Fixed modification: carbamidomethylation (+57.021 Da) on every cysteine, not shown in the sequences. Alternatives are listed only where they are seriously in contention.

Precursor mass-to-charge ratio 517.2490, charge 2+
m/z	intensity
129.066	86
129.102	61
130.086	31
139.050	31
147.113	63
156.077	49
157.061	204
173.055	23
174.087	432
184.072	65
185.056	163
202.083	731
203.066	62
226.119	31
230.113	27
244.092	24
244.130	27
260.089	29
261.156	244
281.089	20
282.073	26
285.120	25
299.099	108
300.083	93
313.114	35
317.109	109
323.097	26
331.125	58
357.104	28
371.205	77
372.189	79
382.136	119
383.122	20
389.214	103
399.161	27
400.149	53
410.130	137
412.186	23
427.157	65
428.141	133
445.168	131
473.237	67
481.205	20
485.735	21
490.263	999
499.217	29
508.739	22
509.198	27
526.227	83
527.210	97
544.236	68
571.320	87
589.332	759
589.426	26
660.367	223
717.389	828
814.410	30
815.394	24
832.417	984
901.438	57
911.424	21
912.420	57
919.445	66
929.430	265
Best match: NSDGAVTQNK (confident)
Matched intensity: 85%; Protein's organism: Homo sapiens; Stretches of unproven order: none
Marked peaks:
490.263  y4
832.417  y8
717.389  y7
589.332  y5
202.083  b2
174.087  a2
261.156  y2
660.367  y6
185.056  b2-17
428.141  b5-17
445.168  b5
317.109  b3
299.099  b3-18
389.214  y3
527.210  b6-17
300.083  b3-17
571.320  y5-18
129.066  int(GA)
526.227  b6-18
372.189  y3-17
371.205  y3-18
544.236  b6
473.237  y4-17
919.445  y9
184.072  b2-18
427.157  b5-18
147.113  y1
203.066  int(SD)
129.102  y1-18
331.125  int(SDGA)
901.438  y9-18
130.086  y1-17
814.410  y8-18
260.089  int(SDG)
357.104  b4-17
230.113  int(TQ)
244.130  y2-17
815.394  y8-17
244.092  int(DGA)
173.055  int(DG)
508.739  parent-17^2

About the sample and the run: The sample was obtained from Homo sapiens. Proteins were digested with trypsin. Fragmentation: HCD.